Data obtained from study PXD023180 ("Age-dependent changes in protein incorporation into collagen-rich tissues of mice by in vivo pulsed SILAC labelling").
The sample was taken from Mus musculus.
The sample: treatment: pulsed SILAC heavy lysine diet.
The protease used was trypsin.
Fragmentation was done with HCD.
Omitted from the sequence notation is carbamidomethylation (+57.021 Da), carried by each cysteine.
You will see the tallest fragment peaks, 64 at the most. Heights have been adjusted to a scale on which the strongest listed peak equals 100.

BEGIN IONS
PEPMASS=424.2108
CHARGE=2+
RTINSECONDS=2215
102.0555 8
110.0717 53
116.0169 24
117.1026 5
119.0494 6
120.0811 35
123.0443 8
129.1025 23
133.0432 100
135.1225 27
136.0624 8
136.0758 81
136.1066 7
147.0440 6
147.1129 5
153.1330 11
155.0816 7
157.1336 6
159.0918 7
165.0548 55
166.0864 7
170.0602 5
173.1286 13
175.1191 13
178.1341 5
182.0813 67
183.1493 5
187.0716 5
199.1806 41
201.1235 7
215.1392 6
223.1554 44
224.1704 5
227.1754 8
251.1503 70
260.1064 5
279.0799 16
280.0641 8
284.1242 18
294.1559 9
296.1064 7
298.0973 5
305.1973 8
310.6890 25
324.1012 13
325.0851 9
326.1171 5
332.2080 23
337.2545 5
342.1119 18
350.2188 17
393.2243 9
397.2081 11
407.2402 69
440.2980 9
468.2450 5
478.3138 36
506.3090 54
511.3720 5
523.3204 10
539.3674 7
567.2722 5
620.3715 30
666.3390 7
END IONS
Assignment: HLVGVCY - 95%
Formula: C38H58N10O10S
Monoisotopic mass: 846.4058 Da
Precursor mass error: +1.5 ppm
Intensity explained: 53%
Bond coverage: 5 of 6
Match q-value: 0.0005
Precursor neutral mass: 846.407 Da
Cleavage: one end was not made by the enzyme
Stretches of unproven order: H1-L2
Peak annotations: [(110.0717, "imm. H"), (133.0432, "imm. C(cam)"), (136.0758, "imm. Y"), (182.0813, "y1"), (223.1554, "a2"), (251.1503, "b2"), (260.1064, "int. VC"), (324.1012, "y2-H2O"), (332.2080, "b3-H2O"), (342.1119, "y2"), (350.2188, "b3"), (407.2402, "b4"), (478.3138, "a5"), (506.3090, "b5"), (666.3390, "b6")]